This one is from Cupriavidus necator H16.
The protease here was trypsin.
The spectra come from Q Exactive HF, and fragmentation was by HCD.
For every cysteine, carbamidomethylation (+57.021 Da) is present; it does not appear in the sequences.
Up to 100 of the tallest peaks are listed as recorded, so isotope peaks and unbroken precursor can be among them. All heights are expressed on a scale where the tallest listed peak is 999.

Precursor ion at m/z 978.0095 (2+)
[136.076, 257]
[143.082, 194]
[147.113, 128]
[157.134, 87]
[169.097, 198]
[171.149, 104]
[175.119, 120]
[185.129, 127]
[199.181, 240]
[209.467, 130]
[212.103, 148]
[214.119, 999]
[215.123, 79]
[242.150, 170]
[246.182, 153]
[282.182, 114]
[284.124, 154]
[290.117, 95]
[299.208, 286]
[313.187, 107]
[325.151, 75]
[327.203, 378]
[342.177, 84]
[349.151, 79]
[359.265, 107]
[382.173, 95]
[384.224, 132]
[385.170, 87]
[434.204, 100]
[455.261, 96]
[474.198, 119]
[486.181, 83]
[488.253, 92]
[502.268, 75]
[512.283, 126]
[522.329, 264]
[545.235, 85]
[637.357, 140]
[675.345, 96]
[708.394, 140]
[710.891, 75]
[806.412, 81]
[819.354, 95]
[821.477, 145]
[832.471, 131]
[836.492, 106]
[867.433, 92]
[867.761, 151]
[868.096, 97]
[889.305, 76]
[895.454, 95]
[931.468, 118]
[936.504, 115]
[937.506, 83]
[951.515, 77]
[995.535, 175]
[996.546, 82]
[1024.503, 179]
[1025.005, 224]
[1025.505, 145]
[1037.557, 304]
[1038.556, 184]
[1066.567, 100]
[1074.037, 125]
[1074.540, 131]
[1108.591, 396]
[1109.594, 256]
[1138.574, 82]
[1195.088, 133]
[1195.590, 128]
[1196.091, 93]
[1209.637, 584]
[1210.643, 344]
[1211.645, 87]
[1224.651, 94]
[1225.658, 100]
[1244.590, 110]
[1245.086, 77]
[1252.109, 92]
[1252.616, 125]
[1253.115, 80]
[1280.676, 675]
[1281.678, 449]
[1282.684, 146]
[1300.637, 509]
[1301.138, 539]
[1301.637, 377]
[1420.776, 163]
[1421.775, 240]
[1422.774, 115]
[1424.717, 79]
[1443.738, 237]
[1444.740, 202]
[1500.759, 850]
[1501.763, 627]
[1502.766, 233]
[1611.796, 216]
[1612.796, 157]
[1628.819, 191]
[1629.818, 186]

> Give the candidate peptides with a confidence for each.
AAALQGYATATDLADYLVK
Estimated confidence: 99%

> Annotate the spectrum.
{"214.119": "b3+", "1500.759": "y14+", "1280.676": "y12+", "1501.763": "y14+ isotope", "1209.637": "y11+", "1281.678": "y12+ isotope", "1108.591": "y10+", "327.203": "b4+", "1210.643": "y11+ isotope", "1037.557": "y9+", "299.208": "a4+", "522.329": "y4+", "136.076": "immonium Y", "1109.594": "y10+ isotope", "1443.738": "y13+", "1502.766": "y14+ 2nd isotope", "1611.796": "y15-NH3+", "1444.740": "y13+ isotope", "143.082": "b2+", "1628.819": "y15+", "1629.818": "y15+ isotope", "1038.556": "y9+ isotope", "242.150": "internal LQ", "1612.796": "y15-NH3+ isotope", "246.182": "y2+", "1282.684": "y12+ 2nd isotope", "821.477": "y7+", "637.357": "y5+", "708.394": "y6+", "384.224": "internal AALQ", "147.113": "y1+", "185.129": "internal AL", "512.283": "b6+", "936.504": "y8+", "359.265": "y3+", "313.187": "internal ALQ", "455.261": "b5+", "675.345": "b7+", "157.134": "internal AL-CO", "1211.645": "y11+ 2nd isotope", "937.506": "y8+ isotope", "215.123": "b3+ isotope", "349.151": "internal QGY"}